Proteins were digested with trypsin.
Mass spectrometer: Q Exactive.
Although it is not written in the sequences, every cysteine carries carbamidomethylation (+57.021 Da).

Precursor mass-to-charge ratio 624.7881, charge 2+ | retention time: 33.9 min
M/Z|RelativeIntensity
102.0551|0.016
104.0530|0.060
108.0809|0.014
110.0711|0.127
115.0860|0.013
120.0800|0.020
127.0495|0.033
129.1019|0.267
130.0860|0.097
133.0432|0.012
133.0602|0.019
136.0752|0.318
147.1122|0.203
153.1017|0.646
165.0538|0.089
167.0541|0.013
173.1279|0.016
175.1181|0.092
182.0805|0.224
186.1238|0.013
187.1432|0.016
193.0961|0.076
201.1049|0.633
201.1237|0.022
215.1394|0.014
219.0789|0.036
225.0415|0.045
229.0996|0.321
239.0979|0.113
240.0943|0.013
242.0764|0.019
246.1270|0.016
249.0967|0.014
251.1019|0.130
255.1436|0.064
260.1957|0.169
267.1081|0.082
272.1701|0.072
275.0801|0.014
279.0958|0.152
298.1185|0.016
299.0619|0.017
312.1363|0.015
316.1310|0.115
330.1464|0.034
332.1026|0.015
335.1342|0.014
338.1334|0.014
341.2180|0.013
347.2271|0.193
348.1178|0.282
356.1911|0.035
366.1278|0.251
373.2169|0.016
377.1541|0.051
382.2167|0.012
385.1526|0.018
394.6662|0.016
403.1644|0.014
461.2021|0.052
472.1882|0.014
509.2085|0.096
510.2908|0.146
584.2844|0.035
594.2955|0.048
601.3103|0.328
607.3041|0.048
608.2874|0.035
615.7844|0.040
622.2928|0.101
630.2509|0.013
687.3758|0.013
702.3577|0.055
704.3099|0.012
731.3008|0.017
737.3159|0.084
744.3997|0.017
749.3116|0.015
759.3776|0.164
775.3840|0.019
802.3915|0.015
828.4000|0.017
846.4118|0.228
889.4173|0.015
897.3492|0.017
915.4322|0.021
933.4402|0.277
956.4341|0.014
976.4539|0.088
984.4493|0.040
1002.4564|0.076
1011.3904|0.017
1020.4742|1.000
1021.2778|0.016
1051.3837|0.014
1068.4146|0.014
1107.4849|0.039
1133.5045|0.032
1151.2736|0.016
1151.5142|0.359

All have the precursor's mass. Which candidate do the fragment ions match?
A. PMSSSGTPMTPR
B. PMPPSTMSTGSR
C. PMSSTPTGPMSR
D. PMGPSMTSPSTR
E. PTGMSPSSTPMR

A; PMSSSGTPMTPR. The counts of b and y ions that match are 13 for A, 4 for B, 8 for C, 4 for D and 3 for E.

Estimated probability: 99%
Peak labels:
- 175.1181: y1
- 272.1701: y2
- 373.2169: y3
- 601.3103: y5
- 702.3577: y6
- 759.3776: y7
- 846.4118: y8
- 933.4402: y9
- 1020.4742: y10
- 1151.5142: y11
- 229.0996: b2
- 316.1310: b3
- 403.1644: b4
- 255.1436: y2-NH3
- 356.1911: y3-NH3
- 584.2844: y5-NH3
- 828.4000: y8-H2O
- 915.4322: y9-H2O
- 1002.4564: y10-H2O
- 1133.5045: y11-H2O
- 298.1185: b3-H2O
- 385.1526: b4-H2O
- 472.1882: b5-H2O
- 630.2509: b7-H2O
- 201.1049: a2
- 615.7844: precursor-H2O²⁺
- 219.0789: int. MS
- 312.1363: int. TPM-H2O
- 330.1464: int. TPM
- 104.0530: immonium M